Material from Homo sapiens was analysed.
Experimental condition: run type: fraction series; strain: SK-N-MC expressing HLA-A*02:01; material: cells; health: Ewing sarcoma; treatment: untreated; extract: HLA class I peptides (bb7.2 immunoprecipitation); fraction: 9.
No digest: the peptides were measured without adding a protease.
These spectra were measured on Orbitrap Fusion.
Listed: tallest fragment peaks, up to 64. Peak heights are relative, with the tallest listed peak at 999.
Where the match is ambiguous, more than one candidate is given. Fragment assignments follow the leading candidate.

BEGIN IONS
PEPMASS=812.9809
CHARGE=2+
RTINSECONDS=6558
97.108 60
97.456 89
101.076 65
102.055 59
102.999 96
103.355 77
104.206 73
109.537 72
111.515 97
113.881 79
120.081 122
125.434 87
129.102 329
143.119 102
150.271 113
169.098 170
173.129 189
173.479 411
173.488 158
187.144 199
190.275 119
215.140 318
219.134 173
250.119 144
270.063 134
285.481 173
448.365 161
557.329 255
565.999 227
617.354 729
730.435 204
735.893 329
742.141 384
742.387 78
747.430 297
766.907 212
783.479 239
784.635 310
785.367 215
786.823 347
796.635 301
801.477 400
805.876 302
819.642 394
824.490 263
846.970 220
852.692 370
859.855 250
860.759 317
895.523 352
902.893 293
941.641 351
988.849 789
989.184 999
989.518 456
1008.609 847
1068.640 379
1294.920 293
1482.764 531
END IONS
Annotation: 219.13: y_2 +SL; 617.35: y_6; 730.44: y_7 +L; 801.48: y_8 +A; 1068.64: y_11 +PAV; 215.14: b_2 +TL; 557.33: b_5 +LTQ; 824.49: b_8 +PAV; 895.52: b_9 +A; 1008.61: b_10 +L; 187.14: a_2
Candidates:
#1 TLLTQPAVALPTSLSL (0.90)
Modifications: none
Calculated monoisotopic mass: 1623.9447 Da
Mass error: +1.6 ppm
Bonds covered: 6 of 15
Species: Homo sapiens
Order not shown by the fragments: T1-L2, L3-Q5, P6-V8, P11-L14, S15-L16